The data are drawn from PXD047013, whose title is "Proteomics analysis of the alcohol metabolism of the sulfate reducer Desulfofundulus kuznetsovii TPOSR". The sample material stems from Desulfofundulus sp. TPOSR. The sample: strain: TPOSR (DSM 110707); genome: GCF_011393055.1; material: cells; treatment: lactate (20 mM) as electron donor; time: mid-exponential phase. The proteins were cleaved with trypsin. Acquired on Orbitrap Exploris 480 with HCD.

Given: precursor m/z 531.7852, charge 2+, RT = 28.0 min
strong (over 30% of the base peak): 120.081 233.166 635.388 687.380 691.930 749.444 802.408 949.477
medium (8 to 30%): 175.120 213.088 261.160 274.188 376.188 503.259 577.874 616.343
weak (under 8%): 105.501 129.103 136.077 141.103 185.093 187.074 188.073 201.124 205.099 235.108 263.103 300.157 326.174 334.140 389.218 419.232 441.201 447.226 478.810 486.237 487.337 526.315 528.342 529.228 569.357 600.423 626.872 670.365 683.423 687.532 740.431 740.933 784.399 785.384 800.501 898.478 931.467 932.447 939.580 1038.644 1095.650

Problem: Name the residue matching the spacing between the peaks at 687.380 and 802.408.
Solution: They sit 115.028 apart, and that matches aspartate (D) (residue mass 115.027).

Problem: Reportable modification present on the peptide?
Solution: No, there is none to report.

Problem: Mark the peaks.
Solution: 120.081 is F immonium | 175.120 is y1 | 187.074 is int(DA) | 233.166 is a2 | 235.108 is int(FD-CO) | 261.160 is b2 | 263.103 is int(FD) | 274.188 is y2 | 300.157 is int(DAL) | 334.140 is int(FDA) | 376.188 is b3 | 389.218 is y3 | 419.232 is a4 | 447.226 is b4 | 486.237 is y4-NH3 | 503.259 is y4 | 616.343 is y5 | 687.380 is y6 | 784.399 is y7-H2O | 785.384 is y7-NH3 | 802.408 is y7 | 931.467 is y8-H2O | 932.447 is y8-NH3 | 949.477 is y8

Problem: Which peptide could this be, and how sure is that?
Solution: IFDALNDVR (confidence 99%)

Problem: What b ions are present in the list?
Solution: b2, b3 and b4.